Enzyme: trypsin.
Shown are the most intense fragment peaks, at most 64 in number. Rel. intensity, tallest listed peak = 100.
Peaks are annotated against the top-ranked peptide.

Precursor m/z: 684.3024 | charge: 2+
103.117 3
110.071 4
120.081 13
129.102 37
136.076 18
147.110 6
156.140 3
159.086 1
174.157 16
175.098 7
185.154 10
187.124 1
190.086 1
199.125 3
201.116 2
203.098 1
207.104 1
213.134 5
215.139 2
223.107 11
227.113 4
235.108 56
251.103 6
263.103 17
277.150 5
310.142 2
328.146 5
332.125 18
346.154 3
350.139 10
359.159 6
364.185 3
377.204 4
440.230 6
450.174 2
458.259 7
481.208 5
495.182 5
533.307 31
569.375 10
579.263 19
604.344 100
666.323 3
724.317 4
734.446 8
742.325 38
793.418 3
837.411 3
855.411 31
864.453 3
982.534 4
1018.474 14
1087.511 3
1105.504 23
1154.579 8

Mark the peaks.
120.081 Imm-F
129.102 y1-H2O
136.076 Imm-Y
147.110 y1
223.107 int. SY-CO
235.108 a2
251.103 int. SY
263.103 b2
332.125 b3-H2O
350.139 b3
364.185 int. SYL
377.204 y3
495.182 b4-H2O
579.263 y5
724.317 y6-H2O
742.325 y6
837.411 y7-H2O
855.411 y7
1018.474 y8
1105.504 y9

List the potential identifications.
1) DFSYLYSDETK [confident, 99%]

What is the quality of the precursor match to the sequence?
Theoretical m/z 684.3037; mass error -1.9 ppm.

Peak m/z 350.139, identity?
The identity of the m/z 350.139 peak is b3: the first 3 residues (DFS), charge 1+.